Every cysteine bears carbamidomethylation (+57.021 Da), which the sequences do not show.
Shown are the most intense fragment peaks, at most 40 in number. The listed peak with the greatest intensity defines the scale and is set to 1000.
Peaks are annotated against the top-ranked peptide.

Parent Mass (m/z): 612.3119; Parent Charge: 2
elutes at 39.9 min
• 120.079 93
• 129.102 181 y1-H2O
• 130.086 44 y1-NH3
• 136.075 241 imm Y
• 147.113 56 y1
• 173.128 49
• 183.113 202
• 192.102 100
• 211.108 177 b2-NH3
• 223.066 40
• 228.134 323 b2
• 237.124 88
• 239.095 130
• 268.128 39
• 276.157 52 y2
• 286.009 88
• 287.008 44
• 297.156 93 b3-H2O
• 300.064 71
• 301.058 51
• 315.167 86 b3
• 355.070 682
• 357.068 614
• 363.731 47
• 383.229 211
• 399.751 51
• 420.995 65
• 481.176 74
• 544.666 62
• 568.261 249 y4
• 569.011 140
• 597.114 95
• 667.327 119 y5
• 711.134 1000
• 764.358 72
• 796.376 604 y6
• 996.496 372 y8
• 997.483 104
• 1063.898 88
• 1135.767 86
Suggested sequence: LNSIEVYEEK
Match confidence: near certain, 99%
Elemental formula: C54H86N12O20; Calculated monoisotopic mass: 1222.6081 Da; Explained intensity: 37%; Backbone bonds with an ion: 7 of 9; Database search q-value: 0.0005; Protein: Kelch protein K13 (PF3D7_1343700, Q8IDQ2); Species: Plasmodium falciparum; Order taken from the database: L1-N2, Y7-E8

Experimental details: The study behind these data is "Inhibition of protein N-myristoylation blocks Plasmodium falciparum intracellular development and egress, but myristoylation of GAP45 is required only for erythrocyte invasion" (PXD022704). Sample origin: Plasmodium falciparum 3D7. Protein digestion was performed with trypsin. The mass spectrometer was Q Exactive.